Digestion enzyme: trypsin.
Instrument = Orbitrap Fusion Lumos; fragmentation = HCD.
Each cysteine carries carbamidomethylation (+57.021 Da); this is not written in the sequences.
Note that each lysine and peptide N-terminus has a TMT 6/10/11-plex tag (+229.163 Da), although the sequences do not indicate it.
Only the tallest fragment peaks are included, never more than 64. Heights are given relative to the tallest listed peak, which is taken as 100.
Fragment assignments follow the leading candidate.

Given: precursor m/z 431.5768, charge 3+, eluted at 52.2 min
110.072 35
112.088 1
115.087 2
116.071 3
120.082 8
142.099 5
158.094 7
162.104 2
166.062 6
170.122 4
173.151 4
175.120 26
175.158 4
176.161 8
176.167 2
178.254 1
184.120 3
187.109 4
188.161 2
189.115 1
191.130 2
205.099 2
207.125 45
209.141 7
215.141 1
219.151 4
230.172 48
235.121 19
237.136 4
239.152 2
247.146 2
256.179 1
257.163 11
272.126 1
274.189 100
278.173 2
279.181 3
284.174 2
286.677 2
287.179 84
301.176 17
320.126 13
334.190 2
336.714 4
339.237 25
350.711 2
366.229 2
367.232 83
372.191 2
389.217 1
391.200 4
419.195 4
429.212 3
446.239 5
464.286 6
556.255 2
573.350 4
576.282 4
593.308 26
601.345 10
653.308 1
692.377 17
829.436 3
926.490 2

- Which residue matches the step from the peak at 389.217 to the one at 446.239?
  For a gap of 57.022, the match is glycine (G), with residue mass 57.021.

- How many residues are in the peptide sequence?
  It has 9 residues.

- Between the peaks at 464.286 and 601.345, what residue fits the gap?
  The gap comes to 137.059. The residue that fits is histidine (H), residue mass 137.059.

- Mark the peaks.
  175.120 [y1+ +R]; 274.189 [y2+ +V]; 389.217 [y3+ +D]; 446.239 [y4+ +G]; 593.308 [y5+ +F]; 692.377 [y6+ +V]; 829.436 [y7+ +H]; 926.490 [y8+ +P]; 367.232 [b1+ +H]; 184.120 [b1++]; 464.286 [b2+ +P]; 601.345 [b3+ +H]; 301.176 [b3++]; 350.711 [b4++ +V]; 158.094 [y1-NH3+]; 256.179 [y2-H2O+]; 257.163 [y2-NH3+]; 372.191 [y3-NH3+]; 429.212 [y4-NH3+]; 576.282 [y5-NH3+]; 339.237 [a1+]; 573.350 [a3+]; 205.099 [int. FG]; 207.125 [int. PH-CO]; 209.141 [int. HV-CO]; 219.151 [int. VF-CO]; 235.121 [int. PH]; 237.136 [int. HV]; 247.146 [int. VF]; 272.126 [int. GDV]; 320.126 [int. FGD]; 334.190 [int. PHV]; 419.195 [int. VFGD]; 653.308 [int. PHVFGD]; 110.072 [imm H]; 112.088 [imm R-NH3]; 120.082 [imm F]; 230.172 [tag ion]

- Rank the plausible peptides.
  1) HPHVFGDVR (99%)

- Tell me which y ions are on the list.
  y1, y2, y3, y4, y5, y6, y7 and y8.

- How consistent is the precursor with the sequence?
  Calculated m/z 431.5736 implies an error of +7.5 ppm.